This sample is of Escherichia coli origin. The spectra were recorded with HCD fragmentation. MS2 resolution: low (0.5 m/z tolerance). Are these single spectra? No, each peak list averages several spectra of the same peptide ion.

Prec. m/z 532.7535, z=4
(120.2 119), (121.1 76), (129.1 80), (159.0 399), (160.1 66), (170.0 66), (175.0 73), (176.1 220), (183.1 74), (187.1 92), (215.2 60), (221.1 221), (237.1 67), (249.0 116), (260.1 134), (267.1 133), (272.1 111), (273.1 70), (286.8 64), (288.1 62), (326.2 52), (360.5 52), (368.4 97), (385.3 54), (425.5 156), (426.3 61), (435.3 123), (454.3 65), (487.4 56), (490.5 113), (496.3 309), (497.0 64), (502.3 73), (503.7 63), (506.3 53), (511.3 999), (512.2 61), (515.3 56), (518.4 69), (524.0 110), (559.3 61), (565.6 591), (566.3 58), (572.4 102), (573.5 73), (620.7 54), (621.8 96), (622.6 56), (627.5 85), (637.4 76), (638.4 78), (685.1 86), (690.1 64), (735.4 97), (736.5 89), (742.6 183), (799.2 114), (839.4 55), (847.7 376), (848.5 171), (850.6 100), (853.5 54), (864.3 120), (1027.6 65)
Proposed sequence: FTWPLDKDNFEYHYPR - 0.99
Mods: none; Chemical formula: C102H134N24O27; Theoretical neutral mass: 2126.9850 Da; Bonds covered: 12 of 15; Order not shown by the fragments: F1-T2, W3-P4, H13-Y14
Peaks accounted for:
175.0,y_1 +R
272.1,y_2 +P
572.4,y_4 +HY
286.8,y_4(2+)
735.4,y_5 +Y
368.4,y_5(2+)
864.3,y_6 +E
506.3,y_7(2+) +F
620.7,y_9(2+) +DN
685.1,y_10(2+) +K
742.6,y_11(2+) +D
799.2,y_12(2+) +L
249.0,b_2 +FT
502.3,b_8(2+)
221.1,a_2
435.3,y_3 or b_3
565.6,y_13(3+) or b_13(3+)
627.5,y_14(3+) or b_5-H2O
847.7,y_13(2+) or b_13(2+)
120.2,immonium F
159.0,immonium W